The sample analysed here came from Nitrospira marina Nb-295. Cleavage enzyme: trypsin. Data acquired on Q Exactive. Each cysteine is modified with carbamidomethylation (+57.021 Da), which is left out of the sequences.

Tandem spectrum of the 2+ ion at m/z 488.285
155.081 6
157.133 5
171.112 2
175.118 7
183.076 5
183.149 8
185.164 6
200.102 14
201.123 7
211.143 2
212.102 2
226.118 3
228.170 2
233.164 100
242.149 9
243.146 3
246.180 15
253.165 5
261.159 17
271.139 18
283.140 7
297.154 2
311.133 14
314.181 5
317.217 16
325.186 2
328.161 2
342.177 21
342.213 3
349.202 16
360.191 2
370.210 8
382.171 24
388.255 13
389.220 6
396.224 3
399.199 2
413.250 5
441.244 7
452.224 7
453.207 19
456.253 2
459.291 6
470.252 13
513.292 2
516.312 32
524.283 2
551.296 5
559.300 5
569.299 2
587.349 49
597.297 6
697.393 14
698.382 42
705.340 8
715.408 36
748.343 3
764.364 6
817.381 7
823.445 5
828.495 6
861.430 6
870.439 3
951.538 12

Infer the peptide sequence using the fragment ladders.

Precursor record: m/z 488.285 | charge 2+ | neutral mass 974.555 Da.

Take water plus a proton (19.018) as the start and read the y series from the C-terminus:
y2 246.180: +227.162 = tentatively K + V, order unknown
y3 317.217: +71.037 = A
y4 388.255: +71.038 = A
y5 459.291: +71.036 = A
y6 516.312: +57.021 = G
y7 587.349: +71.037 = A
y8 715.408: +128.059 = Q
y9 828.495: +113.087 = L/I
What is left from the last y ion to MH+: 147.07 = F

From a start of one proton (1.007), the b ions read from the N-terminal end:
b2 261.159: +260.152 = tentatively F + L/I, order unknown
b3 389.220: +128.061 = Q

Reading, N- to C-terminus: FLQAGAAA[gap 227.162] (unresolved stretches are given as masses). L = Leu or Ile.

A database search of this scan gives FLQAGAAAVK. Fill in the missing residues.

- VK: calculated 227.163, observed 227.162
Calculated mass 974.555 Da; observed 974.555 Da.

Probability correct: 99%
Labelled peaks: 171.112 (int(AV)), 200.102 (int(QA)), 228.170 (y2-H2O), 233.164 (a2), 242.149 (int(LQ)), 243.146 (b2-H2O), 246.180 (y2), 261.159 (b2), 271.139 (int(AGAA)), 317.217 (y3), 328.161 (int(QAGA)), 370.210 (int(LQAG)), 388.255 (y4), 389.220 (b3), 459.291 (y5), 516.312 (y6), 587.349 (y7), 698.382 (y8-NH3), 715.408 (y8), 828.495 (y9)